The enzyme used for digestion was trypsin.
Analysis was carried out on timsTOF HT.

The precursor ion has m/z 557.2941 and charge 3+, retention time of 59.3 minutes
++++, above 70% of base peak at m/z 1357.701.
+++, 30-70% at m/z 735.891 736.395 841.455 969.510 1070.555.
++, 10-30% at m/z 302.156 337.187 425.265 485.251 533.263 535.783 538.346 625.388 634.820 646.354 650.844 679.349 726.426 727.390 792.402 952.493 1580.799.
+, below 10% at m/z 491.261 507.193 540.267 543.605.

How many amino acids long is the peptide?
15 residues in total.

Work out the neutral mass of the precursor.
With 1.00728 as the proton mass, (m/z − 1.00728) × 3 = 1668.860 Da.

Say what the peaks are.
mz,ion
425.265,y3
538.346,y4
625.388,y5
726.426,y6
841.455,y7
969.510,y8
1070.555,y9
535.783,y9^2+
650.844,y11^2+
1357.701,y12
679.349,y12^2+
735.891,y13^2+
952.493,y8-NH3
736.395,y13^2+ 13C

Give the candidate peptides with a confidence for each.
AQIGMVTQDTSLLHR - confident

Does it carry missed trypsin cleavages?
Missed cleavages: none.